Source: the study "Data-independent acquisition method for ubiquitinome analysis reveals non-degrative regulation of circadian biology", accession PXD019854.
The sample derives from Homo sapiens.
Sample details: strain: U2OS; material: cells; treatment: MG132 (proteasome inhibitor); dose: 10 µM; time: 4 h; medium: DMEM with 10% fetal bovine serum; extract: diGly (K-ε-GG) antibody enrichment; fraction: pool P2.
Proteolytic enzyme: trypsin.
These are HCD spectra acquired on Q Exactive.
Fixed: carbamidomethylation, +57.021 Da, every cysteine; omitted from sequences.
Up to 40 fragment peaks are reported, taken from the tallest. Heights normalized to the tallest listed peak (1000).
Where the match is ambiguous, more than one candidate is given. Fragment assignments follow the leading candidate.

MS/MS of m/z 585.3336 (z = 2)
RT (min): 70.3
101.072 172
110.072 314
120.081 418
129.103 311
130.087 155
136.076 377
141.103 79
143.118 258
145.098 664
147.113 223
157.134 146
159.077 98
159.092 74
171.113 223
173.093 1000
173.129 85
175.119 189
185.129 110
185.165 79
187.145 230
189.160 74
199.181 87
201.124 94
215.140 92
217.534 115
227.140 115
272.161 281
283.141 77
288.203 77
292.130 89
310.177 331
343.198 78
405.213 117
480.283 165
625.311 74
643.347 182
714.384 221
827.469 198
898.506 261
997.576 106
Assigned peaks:
m/z 147.113: y1
m/z 310.177: y2
m/z 480.283: y4
m/z 643.347: y5
m/z 714.384: y6
m/z 827.469: y7
m/z 898.506: y8
m/z 997.576: y9
m/z 173.093: b2
m/z 272.161: b3
m/z 343.198: b4
m/z 129.103: y1-H2O
m/z 130.087: y1-NH3
m/z 145.098: a2
m/z 143.118: int AV-CO
m/z 157.134: int AL-CO
m/z 171.113: int AV
m/z 185.129: int AL
m/z 292.130: int AYG
m/z 405.213: int LAYG
m/z 136.076: imm(Y)
Suggested sequence: TAVALAYGIYK, very strong, 99%
Modifications: none; Elemental formula: C56H88N12O15; Calculated monoisotopic mass: 1168.6492 Da; Error: +2.9 ppm; Matched intensity: 68%; Cleavages seen: 8 of 10; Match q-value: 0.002; Neutral mass: 1168.653 Da